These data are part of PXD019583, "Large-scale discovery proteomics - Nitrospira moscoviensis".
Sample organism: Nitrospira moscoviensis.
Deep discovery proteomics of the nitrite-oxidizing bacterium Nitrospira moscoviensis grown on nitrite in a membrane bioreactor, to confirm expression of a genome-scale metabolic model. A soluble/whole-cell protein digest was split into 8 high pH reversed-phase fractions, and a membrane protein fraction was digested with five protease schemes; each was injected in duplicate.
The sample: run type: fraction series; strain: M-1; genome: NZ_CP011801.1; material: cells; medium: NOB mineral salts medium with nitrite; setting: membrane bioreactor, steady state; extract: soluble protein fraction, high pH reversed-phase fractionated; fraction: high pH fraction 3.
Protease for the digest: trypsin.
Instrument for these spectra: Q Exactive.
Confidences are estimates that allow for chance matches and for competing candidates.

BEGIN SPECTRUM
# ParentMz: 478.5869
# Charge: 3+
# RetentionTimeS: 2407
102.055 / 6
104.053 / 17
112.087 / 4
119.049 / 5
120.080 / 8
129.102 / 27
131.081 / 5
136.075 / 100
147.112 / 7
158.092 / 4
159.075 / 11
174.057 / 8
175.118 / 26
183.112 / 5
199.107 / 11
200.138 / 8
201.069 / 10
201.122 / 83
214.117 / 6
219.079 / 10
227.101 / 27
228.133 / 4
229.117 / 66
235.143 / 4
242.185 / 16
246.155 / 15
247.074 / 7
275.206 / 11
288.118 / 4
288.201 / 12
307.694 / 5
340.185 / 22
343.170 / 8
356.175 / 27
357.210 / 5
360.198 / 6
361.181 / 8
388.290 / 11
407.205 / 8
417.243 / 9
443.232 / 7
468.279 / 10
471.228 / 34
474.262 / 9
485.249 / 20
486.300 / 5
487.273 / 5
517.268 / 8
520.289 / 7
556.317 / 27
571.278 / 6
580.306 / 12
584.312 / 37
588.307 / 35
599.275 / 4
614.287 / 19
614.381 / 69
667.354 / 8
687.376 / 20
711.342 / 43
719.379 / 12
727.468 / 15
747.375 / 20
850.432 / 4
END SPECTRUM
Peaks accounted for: y2+ = 246.155, y3+ = 361.181, y4+ = 474.262, y5+ = 588.307, y6+ = 687.376, y7+ = 850.432, b3+ = 343.170, b4+ = 471.228, b5+ = 584.312, b6+ = 747.375, y5-NH3+ = 571.278, a4+ = 443.232, a5+ = 556.317, a6+ = 719.379, imm(E) = 102.055, imm(R-NH3) = 112.087, imm(Y) = 136.075
Leading candidate: RGEQLYVNIDRA [high, 99%]
Modified residues: none
Chemical formula: C61H100N20O20
Precursor mass error: -2.4 ppm
Bonds covered: 8 of 11
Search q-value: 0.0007
Protein: Putative quinol-cytochrome c reductase, iron sulfur subunit (NITMOv2_1279, A0A0K2GAT1)
Protein positions: 137-148
Species: Nitrospira moscoviensis